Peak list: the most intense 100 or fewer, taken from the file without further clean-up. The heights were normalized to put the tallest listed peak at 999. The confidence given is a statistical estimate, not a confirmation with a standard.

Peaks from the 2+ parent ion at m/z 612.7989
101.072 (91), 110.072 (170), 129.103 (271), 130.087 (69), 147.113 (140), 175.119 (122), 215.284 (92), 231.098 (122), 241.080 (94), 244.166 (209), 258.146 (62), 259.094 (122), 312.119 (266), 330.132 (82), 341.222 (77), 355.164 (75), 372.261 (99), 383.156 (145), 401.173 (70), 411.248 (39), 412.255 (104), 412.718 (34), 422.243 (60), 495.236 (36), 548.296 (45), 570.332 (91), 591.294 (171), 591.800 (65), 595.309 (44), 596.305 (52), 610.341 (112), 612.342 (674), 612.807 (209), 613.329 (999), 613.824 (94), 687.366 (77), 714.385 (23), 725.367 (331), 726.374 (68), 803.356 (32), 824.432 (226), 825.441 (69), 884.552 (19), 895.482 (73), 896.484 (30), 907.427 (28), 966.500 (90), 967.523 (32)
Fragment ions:
411.248 → y3 +QQK(+8.01)
610.341 → y5 +AQ
725.367 → y6 +D
824.432 → y7 +V
412.718 → y7^2
895.482 → y8 +A
966.500 → y9 +A
259.094 → b2 +EE
330.132 → b3 +A
401.173 → b4 +A
241.080 → b2-H2O
312.119 → b3-H2O
383.156 → b4-H2O
231.098 → a2
612.807 → precursor^2
101.072 → imm Q
726.374 → y6 13C
825.441 → y7 13C
896.484 → y8 13C
Best candidate: EEAAVDAQQQK(+8.01) (confidence 0.99)
Modified residues: a heavy SILAC label on K11
Monoisotopic mass: 1223.5873 Da
Precursor mass error: -3.3 ppm
Share of listed intensity explained: 36%
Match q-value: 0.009
Source protein: Plectin (Plec, Q9QXS1)
Taxon: Mus musculus
Residues the ladder does not order: A7-Q8, Q9-K11

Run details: Species of origin: Mus musculus. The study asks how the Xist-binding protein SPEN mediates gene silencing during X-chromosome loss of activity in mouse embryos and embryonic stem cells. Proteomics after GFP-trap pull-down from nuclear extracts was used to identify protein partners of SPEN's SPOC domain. Sample conditions: material: nuclear extract; extract: GFP-trap immunoprecipitate. Protease for the digest: trypsin. Precursors were fragmented using HCD; instrument: Q Exactive HF-X.